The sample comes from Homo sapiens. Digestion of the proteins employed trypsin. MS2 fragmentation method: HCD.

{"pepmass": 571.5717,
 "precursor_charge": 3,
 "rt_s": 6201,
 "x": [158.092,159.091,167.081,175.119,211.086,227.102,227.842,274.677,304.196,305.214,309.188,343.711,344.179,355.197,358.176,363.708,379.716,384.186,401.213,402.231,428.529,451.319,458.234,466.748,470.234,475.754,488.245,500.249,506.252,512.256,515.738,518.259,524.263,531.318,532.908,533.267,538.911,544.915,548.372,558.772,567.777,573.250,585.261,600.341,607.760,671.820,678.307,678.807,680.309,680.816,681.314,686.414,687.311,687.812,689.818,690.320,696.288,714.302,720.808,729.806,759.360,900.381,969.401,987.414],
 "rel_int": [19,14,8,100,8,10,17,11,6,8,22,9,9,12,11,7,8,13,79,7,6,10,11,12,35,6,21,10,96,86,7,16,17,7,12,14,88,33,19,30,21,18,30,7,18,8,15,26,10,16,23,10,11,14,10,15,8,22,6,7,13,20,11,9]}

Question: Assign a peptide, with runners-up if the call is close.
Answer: (+304.21)-SRS(+79.97)WEDS(+79.97)PER
Confidence in the match: fairly high, 85%
Other contenders: (+304.21)-S(+79.97)RSWEDS(+79.97)PER (very low, 15%)

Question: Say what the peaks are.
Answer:
158.092,y1-NH3
159.091,W immonium
175.119,y1
227.102,internal-PE
274.677,b2++
305.214,tag ion
309.188,b3-H3PO4++
358.176,b3++
384.186,y3-NH3
401.213,y3
402.231,b4-H3PO4++
466.748,b5-H3PO4++
470.234,y4-H3PO4
515.738,b5++
524.263,b6-H3PO4++
531.318,b2-NH3
538.911,prec-H3PO4+++
573.250,b6++
585.261,y5-H3PO4
607.760,b7-H3PO4++
714.302,y6-H3PO4
720.808,b9-H3PO4++
900.381,y7-H3PO4

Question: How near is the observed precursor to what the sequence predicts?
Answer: We calculate m/z 571.5716, so the error is +0.2 ppm.

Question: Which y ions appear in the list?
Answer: y1 and y3.

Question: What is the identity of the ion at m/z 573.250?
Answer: The m/z 573.250 peak is b6++, meaning the first 6 residues (SRSWED), charge 2+.

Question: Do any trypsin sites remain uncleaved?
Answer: 1 (after R2).